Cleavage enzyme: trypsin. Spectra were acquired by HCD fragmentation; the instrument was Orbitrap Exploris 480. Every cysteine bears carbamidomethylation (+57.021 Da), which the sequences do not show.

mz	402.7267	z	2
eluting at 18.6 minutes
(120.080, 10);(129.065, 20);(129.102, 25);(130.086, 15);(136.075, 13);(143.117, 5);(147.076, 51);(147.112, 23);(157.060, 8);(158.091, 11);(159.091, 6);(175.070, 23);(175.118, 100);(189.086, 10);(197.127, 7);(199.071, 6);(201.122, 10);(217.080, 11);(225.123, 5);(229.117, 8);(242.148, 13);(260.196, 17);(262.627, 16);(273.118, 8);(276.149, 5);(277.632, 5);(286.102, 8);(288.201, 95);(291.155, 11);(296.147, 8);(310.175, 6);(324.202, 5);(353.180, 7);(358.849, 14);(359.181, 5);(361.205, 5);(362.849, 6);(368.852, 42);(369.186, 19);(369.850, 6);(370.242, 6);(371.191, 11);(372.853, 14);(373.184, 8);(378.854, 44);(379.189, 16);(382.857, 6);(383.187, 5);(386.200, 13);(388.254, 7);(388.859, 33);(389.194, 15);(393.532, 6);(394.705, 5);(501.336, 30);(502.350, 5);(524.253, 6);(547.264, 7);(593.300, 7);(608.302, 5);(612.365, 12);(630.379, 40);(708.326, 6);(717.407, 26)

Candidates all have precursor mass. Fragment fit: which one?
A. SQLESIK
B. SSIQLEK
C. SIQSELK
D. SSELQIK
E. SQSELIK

D.

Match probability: 99%
Identified fragments: y1-H2O = 129.10; y1-NH3 = 130.09; a2 = 147.08; y1 = 147.11; b2-H2O = 157.06; b2 = 175.07; y2 = 260.20; b3-H2O = 286.10; internal-ELQ-H2O = 353.18; y3-H2O = 370.24; internal-ELQ = 371.19; y3 = 388.25; y4 = 501.34; y5-H2O = 612.37; y5 = 630.38; y6 = 717.41